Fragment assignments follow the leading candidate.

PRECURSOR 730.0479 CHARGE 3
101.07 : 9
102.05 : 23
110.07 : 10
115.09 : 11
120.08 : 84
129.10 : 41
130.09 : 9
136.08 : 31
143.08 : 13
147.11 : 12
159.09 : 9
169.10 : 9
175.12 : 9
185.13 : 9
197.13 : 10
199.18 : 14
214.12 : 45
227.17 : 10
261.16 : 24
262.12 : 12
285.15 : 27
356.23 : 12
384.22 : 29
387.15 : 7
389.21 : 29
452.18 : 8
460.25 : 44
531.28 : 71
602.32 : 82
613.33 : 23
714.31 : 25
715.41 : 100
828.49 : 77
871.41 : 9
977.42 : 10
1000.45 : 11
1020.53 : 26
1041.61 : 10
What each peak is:
y8 715.41
imm. F 120.08
y7 602.32
y9 828.49
y6 531.28
b3 214.12
y5 460.25
y1-H2O 129.10
b5 384.22
y4 389.21
b4 285.15
y2 261.16
imm. E 102.05
IL-CO internal 199.18
b2 143.08
a5 356.23
y1 147.11
FN internal 262.12
a2 115.09
b10 1000.45
IL internal 227.17
y11 1041.61
b9 871.41
y1-NH3 130.09
LA internal 185.13
imm. Q 101.07
EEQ internal 387.15
Top hit: AAAAVEEQTEFNVILAAAGANK (prob. 0.99)
Elemental formula: C95H154N26O33; Calculated monoisotopic mass: 2187.1172 Da; Mass error: +2.2 ppm; Source protein: Large ribosomal subunit protein bL12 (rplL, Q9KV31); Residues: 45-66; Cleavage: one end was not made by the enzyme

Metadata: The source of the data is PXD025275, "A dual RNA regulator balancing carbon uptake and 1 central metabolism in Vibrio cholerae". Sample from Vibrio cholerae O1 biovar El Tor str. N16961. The sample: material: cell lysate immunoprecipitate; genotype: wild type with SPA-tagged vcdP over-expression plasmid; treatment: anti-FLAG pull-down; medium: LB; time: mid-log phase. Enzyme used for proteolysis: trypsin. Instrument: Q Exactive Plus (fragmentation by HCD).